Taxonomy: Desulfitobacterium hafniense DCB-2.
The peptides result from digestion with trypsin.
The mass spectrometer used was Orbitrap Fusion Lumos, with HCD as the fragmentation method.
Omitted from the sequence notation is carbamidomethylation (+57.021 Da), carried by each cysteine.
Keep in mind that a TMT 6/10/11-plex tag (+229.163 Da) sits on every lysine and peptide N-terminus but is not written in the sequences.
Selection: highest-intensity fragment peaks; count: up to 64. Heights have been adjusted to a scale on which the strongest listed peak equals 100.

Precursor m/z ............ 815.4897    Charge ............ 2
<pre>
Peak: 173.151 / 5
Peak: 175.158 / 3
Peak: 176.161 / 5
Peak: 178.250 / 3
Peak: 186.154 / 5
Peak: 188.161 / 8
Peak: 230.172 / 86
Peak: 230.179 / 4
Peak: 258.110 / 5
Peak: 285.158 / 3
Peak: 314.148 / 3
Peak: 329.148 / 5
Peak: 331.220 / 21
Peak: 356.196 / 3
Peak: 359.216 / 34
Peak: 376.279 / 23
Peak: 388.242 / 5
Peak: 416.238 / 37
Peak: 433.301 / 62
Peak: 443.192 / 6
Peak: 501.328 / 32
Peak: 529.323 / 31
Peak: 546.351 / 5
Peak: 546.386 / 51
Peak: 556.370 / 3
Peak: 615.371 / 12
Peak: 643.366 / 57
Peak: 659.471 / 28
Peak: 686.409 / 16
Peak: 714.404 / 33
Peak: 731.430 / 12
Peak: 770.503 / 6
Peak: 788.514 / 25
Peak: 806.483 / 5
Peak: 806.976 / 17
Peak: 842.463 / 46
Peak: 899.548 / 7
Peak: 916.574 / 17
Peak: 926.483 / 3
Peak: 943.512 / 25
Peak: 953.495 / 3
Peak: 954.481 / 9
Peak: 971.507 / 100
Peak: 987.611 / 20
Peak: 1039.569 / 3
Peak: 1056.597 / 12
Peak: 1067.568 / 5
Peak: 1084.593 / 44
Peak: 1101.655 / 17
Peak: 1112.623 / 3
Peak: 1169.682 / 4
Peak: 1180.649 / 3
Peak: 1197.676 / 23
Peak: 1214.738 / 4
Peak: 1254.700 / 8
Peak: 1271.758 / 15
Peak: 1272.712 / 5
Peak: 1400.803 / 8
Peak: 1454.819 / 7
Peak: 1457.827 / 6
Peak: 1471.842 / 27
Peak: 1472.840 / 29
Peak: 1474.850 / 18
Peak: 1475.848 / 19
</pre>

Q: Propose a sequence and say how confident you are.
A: EGLNAQEILGK
Reliability: confident

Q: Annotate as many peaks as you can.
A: 376.279 y1 | 433.301 y2 | 546.386 y3 | 659.471 y4 | 788.514 y5 | 916.574 y6 | 987.611 y7 | 1101.655 y8 | 1214.738 y9 | 1271.758 y10 | 359.216 b1 | 416.238 b2 | 529.323 b3 | 643.366 b4 | 714.404 b5 | 842.463 b6 | 971.507 b7 | 1084.593 b8 | 1197.676 b9 | 1254.700 b10 | 770.503 y5-H2O | 899.548 y6-NH3 | 953.495 b7-H2O | 954.481 b7-NH3 | 1067.568 b8-NH3 | 1180.649 b9-NH3 | 331.220 a1 | 388.242 a2 | 501.328 a3 | 615.371 a4 | 686.409 a5 | 943.512 a7 | 1056.597 a8 | 1169.682 a9 | 806.483 precursor-H2O++ | 806.976 precursor-NH3++ | 258.110 internal QE | 285.158 internal GLN | 314.148 internal NAQ | 329.148 internal AQE | 356.196 internal GLNA | 443.192 internal NAQE | 230.172 cleaved tag

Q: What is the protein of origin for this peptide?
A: DegV family protein (Dhaf_2801, B8FXA6), residues 137 to 147.

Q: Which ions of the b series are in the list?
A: b1, b2, b3, b4, b5, b6, b7, b8, b9 and b10.

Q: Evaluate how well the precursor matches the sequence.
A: With a calculated m/z of 815.4824, the error comes to +8.9 ppm.

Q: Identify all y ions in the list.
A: y1, y2, y3, y4, y5, y6, y7, y8, y9 and y10.